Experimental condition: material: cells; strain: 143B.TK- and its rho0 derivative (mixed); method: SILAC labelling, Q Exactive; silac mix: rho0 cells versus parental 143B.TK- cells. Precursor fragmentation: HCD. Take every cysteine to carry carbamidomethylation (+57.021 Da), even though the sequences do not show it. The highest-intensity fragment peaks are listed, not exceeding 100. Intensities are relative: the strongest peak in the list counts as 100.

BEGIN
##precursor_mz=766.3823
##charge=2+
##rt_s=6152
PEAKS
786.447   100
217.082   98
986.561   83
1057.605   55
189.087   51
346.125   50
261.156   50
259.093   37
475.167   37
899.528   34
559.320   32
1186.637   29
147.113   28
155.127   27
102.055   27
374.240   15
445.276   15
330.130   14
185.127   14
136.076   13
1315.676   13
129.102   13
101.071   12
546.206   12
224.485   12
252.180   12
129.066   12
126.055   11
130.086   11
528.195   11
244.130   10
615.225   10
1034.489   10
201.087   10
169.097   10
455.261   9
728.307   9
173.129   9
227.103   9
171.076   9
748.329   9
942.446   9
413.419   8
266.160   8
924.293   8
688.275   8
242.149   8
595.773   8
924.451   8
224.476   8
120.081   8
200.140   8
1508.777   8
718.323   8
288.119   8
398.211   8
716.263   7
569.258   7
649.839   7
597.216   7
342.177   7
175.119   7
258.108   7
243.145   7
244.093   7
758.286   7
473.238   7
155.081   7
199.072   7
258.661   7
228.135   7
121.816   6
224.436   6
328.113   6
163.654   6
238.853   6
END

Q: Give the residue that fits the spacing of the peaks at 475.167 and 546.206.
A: The gap equals 71.039 and corresponds to alanine (A), which has a residue mass of 71.037.

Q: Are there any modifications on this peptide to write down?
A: None to report.

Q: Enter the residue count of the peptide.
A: 14 residues in total.

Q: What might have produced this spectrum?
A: SEEEASINLNAINK
Match confidence: 0.99

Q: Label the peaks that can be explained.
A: 102.055 = imm(E), 129.102 = y1-18, 130.086 = y1-17, 147.113 = y1, 185.127 = AI internal, 189.087 = a2, 199.072 = b2-18, 200.140 = IN-28 internal, 201.087 = EA internal, 217.082 = b2, 228.135 = IN internal, 243.145 = y2-18, 244.130 = y2-17, 259.093 = EE internal, 261.156 = y2, 288.119 = EAS internal, 328.113 = b3-18, 330.130 = EEA internal, 342.177 = NLN internal, 346.125 = b3, 374.240 = y3, 445.276 = y4, 455.261 = INLN internal, 475.167 = b4, 528.195 = b5-18, 546.206 = b5, 559.320 = y5, 615.225 = b6-18, 649.839 = y12-17(2+), 728.307 = b7-18, 786.447 = y7, 899.528 = y8, 986.561 = y9, 1057.605 = y10, 1186.637 = y11, 1315.676 = y12

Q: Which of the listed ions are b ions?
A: b2, b3, b4 and b5.

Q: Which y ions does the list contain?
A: y1, y2, y3, y4, y5, y7, y8, y9, y10, y11 and y12.

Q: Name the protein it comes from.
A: Fructose-bisphosphate aldolase A (ALDOA, P04075), residues 276 to 289.